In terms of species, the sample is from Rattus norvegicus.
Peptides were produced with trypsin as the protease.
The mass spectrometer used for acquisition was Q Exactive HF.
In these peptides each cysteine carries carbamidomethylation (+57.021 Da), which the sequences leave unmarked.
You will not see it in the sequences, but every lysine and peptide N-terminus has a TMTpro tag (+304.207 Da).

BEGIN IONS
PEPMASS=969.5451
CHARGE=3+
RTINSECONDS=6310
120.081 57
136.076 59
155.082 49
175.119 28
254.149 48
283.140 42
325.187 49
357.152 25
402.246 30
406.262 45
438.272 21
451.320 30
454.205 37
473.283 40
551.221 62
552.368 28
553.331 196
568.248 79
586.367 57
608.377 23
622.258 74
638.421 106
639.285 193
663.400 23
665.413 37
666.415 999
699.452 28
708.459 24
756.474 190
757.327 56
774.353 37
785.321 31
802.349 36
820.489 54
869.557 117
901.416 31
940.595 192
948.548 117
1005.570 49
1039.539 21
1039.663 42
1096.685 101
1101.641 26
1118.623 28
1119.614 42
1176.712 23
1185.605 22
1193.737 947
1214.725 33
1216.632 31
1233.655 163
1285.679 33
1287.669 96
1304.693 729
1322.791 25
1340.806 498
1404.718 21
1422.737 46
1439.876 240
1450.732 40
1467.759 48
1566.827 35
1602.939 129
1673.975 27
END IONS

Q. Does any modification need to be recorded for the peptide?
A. No, none.

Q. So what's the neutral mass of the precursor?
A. (m/z − 1.00728) × 3 = 2905.613 Da.

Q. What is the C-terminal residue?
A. Arginine [R].

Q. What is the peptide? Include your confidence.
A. TFIPGQGNNAYVFPGVALGIIAGGIR
How sure: secure, 99%

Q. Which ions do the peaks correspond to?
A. 120.081 immonium F; 136.076 immonium Y; 155.082 PG internal; 175.119 y1+; 254.149 PGV internal; 283.140 PGQ internal; 325.187 PGVA internal; 357.152 GQGN internal; 402.246 y4+; 406.262 b1+; 438.272 PGVAL internal; 454.205 PGQGN internal; 473.283 y5+; 553.331 b2+; 568.248 PGQGNN internal; 586.367 y6+; 638.421 a3+; 666.415 b3+; 699.452 y7+; 756.474 y8+; 820.489 b5+; 869.557 y9+; 940.595 y10+; 948.548 b6+; 1005.570 b7+; 1039.663 y11+; 1096.685 y12+; 1119.614 b8+; 1176.712 y13-NH3+; 1193.737 y13+; 1216.632 b9-NH3+; 1233.655 b9+; 1287.669 b10-NH3+; 1304.693 b10+; 1340.806 y14+; 1439.876 y15+; 1450.732 b11-NH3+; 1467.759 b11+; 1566.827 b12+; 1602.939 y16+; 1673.975 y17+

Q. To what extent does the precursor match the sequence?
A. The theoretical value, m/z 969.5452, yields a relative error of -0.1 ppm.

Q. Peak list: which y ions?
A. y1, y4, y5, y6, y7, y8, y9, y10, y11, y12, y13, y14, y15, y16 and y17.

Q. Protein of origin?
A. Malic enzyme (Me3, A0A0G2K4C6), residues 535 to 560 (not unique: other genes encoding it, 1).